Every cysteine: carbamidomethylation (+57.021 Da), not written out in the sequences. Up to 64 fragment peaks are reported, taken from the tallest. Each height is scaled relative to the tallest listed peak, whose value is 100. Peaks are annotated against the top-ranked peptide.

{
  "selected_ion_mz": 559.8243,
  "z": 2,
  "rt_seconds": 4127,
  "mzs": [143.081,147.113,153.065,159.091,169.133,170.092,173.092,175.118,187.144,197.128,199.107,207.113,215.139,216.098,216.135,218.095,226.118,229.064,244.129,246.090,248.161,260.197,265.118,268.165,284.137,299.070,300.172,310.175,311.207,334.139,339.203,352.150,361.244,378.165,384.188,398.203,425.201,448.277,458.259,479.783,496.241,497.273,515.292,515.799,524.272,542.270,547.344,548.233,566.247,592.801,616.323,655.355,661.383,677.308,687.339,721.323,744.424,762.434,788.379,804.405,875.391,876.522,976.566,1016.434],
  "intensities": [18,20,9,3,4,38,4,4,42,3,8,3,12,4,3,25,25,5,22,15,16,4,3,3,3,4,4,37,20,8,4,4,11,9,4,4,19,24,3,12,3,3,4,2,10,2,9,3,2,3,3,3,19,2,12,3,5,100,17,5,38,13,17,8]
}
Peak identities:
y7: 762.434
internal-TI-CO: 187.144
b3-H2O: 226.118
y4: 448.277
b3: 244.129
y1: 147.113
y6: 661.383
b2: 143.081
y9: 976.566
y2: 248.161
y9-H2O²⁺: 479.783
internal-TI: 215.139
y3: 361.244
y5: 547.344
y7-H2O: 744.424
internal-TN: 216.098
b4-H2O: 339.203
internal-AT: 173.092
a3: 216.135
b5: 458.259
internal-TI-H2O: 197.128
Proposed sequence: AATITNVSLTK, probability 99%
PTMs: none | Theoretical neutral mass: 1117.6343 Da | Precursor error: -0.2 ppm | Explained intensity: 50% | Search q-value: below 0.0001 | Protein: Fibrinogen C-terminal domain-containing protein (Bd2581, Q6MK33) | Species: Bdellovibrio bacteriovorus
Another precursor seems to contribute: NMSTYVDYK/2 at m/z 560.75, with b2 246.090, y2 310.175, y3 425.201, y4 524.272, y5 687.339, y6 788.379

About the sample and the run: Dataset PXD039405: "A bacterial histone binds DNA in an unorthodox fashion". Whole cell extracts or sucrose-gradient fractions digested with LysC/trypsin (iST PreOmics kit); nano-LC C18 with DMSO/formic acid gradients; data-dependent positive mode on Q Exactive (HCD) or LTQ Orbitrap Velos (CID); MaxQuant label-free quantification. Conditions of this sample: organism: Bdellovibrio bacteriovorus; material: cells; extract: whole cell extract; method: Q Exactive, HCD, 120 min gradient. Digest: trypsin. Fragmented by HCD.